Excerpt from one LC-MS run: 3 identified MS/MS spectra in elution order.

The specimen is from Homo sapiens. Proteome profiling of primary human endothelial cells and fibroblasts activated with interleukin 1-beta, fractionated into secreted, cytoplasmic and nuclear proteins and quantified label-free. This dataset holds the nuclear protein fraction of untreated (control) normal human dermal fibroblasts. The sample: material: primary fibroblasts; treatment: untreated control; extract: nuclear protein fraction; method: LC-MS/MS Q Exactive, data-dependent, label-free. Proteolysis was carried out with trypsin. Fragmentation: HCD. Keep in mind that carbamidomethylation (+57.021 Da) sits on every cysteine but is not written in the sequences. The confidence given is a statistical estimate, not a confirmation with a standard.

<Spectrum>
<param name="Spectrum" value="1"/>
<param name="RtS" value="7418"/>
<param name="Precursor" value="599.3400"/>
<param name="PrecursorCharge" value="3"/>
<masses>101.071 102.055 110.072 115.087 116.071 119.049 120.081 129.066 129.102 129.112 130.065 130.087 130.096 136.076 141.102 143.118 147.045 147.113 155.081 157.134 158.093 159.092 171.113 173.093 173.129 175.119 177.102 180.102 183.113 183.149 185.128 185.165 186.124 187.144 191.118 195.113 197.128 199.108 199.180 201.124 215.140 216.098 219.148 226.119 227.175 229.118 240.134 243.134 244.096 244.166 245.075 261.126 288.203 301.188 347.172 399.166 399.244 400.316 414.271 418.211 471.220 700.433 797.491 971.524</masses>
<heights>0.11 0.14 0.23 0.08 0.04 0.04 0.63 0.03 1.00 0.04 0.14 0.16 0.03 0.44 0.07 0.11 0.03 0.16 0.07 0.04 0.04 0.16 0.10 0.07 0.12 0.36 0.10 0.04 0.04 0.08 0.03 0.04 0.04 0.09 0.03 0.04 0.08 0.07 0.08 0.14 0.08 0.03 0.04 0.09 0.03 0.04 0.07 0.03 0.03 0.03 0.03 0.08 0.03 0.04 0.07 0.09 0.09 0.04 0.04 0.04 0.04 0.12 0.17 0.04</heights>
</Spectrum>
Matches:
* VKIM[Oxidation]LPWDPTGKIGPK, high
Protein: Small ribosomal subunit protein uS3 (RPS3, P23396) | Observed mass: 1794.998 Da
Marked peaks:
mz,ion
147.113,y1
244.166,y2
301.188,y3
414.271,y4
700.433,y7
797.491,y8
399.244,y8++
129.102,y1-H2O
130.087,y1-NH3
159.092,imm W

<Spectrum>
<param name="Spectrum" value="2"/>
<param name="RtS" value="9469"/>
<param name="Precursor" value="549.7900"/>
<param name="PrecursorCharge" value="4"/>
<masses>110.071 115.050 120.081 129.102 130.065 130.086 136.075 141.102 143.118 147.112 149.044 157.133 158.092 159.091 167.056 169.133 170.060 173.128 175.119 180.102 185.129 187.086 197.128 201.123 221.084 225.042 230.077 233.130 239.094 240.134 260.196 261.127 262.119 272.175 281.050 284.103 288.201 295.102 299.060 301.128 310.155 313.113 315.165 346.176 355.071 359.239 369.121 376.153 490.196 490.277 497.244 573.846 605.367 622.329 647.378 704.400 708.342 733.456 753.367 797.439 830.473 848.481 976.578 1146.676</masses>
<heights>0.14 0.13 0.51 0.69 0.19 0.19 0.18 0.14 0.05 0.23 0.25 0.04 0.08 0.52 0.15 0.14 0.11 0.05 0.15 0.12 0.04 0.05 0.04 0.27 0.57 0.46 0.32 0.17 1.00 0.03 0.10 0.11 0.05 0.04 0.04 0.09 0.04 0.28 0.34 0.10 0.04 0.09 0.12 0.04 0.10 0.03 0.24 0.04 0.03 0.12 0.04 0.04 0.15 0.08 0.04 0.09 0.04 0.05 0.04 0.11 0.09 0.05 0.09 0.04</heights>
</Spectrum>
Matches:
* GGDIM[Oxidation]LWNFGIKDKPTFIK, high
Protein: DNA damage-binding protein 2 (DDB2, Q92466) | Observed mass: 2195.131 Da
Marked peaks:
mz,ion
147.112,y1
260.196,y2
605.367,y5
733.456,y6
848.481,y7
976.578,y8
1146.676,y10
573.846,y10++
647.378,y11++
704.400,y12++
797.439,y13++
115.050,b2
230.077,b3
490.196,b5
129.102,y1-H2O
130.086,y1-NH3
830.473,y7-H2O
346.176,int PTF
376.153,int DIM[Oxidation]
120.081,imm F
159.091,imm W

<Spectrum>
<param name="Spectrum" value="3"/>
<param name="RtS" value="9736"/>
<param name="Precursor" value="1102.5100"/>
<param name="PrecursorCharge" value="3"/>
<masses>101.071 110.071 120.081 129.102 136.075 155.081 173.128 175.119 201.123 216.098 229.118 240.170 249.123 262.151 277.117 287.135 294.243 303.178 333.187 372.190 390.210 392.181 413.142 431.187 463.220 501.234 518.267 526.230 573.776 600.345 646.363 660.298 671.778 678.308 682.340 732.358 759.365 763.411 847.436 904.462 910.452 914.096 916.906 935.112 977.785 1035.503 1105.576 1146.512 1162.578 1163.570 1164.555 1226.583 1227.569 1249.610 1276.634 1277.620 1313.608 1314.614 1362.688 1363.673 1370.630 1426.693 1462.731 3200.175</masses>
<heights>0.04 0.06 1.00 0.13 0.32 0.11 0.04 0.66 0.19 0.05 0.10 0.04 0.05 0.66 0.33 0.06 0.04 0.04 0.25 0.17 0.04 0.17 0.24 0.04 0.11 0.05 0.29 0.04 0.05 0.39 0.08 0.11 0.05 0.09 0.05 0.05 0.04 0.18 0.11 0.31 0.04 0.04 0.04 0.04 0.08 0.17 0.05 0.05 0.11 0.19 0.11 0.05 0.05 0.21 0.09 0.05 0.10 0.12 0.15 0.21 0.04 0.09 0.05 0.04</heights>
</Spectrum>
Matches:
* Q[Deamidated]IFEPGLGMEHCDTLNVSLQMGSNKGASQR, high
Protein: Calponin-1 (CNN1, P51911) | Observed mass: 3304.508 Da
Marked peaks:
mz,ion
175.119,y1
303.178,y2
518.267,y5
646.363,y6
847.436,y8
904.462,y9
1035.503,y10
1163.570,y11
1276.634,y12
1363.673,y13
682.340,y13++
1462.731,y14
573.776,y11-NH3++
372.190,b3-H2O
501.234,b4-H2O
155.081,int PG
173.128,int SL-CO
201.123,int SL
216.098,int SQ
249.123,int FE-CO
277.117,int FE
287.135,int ASQ
101.071,imm Q
110.071,imm H
120.081,imm F